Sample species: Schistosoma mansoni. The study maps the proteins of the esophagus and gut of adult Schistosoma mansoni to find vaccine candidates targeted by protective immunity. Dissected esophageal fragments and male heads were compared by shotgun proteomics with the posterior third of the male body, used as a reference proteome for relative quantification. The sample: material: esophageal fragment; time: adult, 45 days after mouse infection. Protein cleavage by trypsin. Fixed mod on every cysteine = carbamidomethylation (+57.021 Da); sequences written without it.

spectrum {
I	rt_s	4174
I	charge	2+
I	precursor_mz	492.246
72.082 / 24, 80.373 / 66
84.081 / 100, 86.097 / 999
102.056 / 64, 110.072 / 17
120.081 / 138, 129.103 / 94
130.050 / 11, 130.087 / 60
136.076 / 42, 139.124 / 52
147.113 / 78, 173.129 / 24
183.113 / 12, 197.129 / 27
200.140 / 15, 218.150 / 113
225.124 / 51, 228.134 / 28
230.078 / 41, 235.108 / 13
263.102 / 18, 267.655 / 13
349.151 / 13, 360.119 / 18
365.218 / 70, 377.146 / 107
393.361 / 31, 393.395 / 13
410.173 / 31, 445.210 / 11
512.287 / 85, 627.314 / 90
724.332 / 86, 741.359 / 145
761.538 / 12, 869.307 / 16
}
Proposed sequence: (+42.01)-SLNDFFAK
Confidence: 99%
Backbone bonds with an ion: 7 of 7
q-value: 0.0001
Protein: BAT2_N domain-containing protein (A0A3Q0KCD9)
Order not fixed by the main ion series: none
Fragment annotation: y1 at 147.113, y2 at 218.150, y3 at 365.218, y4 at 512.287, y5 at 627.314, y6 at 741.359, b1 at 130.050, y1-H2O at 129.103, y1-NH3 at 130.087, y2-H2O at 200.140, y6-NH3 at 724.332, b2-H2O at 225.124, a1 at 102.056, internal LN at 228.134, internal ND at 230.078, internal DF-CO at 235.108, internal DF at 263.102, internal NDF at 377.146, internal DFF at 410.173, immonium K-NH3 at 84.081, immonium L/I at 86.097, immonium F at 120.081